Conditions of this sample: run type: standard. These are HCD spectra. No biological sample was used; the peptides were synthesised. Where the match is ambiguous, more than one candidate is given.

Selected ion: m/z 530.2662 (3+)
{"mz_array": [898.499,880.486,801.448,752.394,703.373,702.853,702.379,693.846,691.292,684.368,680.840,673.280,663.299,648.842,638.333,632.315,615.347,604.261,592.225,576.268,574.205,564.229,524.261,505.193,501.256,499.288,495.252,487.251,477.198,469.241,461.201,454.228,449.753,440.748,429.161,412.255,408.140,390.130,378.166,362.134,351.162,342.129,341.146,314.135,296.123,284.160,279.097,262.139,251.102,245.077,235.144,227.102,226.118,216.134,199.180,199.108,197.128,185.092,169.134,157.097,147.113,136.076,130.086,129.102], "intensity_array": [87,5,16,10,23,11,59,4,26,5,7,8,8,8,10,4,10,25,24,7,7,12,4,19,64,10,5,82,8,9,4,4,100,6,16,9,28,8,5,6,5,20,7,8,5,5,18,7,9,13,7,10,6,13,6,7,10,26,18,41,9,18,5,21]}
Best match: SPEDYVPVSKPQDK
Estimated probability: 99%
PTMs: none | Molecular formula: C70H109N17O25 | Precursor mass error: -0.8 ppm
Peak labels: 129.102 [y1-H2O], 130.086 [y1-NH3], 136.076 [Y immonium], 147.113 [y1], 157.097 [a2], 169.134 [internal VP-CO], 185.092 [b2], 197.128 [internal VP], 199.108 [internal PE-CO], 216.134 [internal SK], 226.118 [internal PQ], 227.102 [internal PE], 245.077 [internal ED], 251.102 [internal DY-CO], 262.139 [y2], 279.097 [internal DY], 284.160 [internal PVS], 296.123 [b3-H2O], 314.135 [b3], 341.146 [internal PQD], 342.129 [internal PED], 378.166 [internal DYV], 390.130 [internal EDY-H2O], 408.140 [internal EDY], 412.255 [internal PVSK], 429.161 [b4], 440.748 [y8-H2O++], 449.753 [y8++], 469.241 [y4-H2O], 487.251 [y4], 499.288 [y9++], 501.256 [y13+++], 505.193 [internal PEDY], 524.261 [precursor-H2O+++], 564.229 [a5], 592.225 [b5], 604.261 [internal PEDYV], 615.347 [y5], 638.333 [y11++], 663.299 [a6], 673.280 [b6-H2O], 684.368 [y6-H2O], 691.292 [b6], 693.846 [y12-H2O++], 702.379 [y6], 702.853 [y12++], 801.448 [y7], 880.486 [y8-H2O], 898.499 [y8]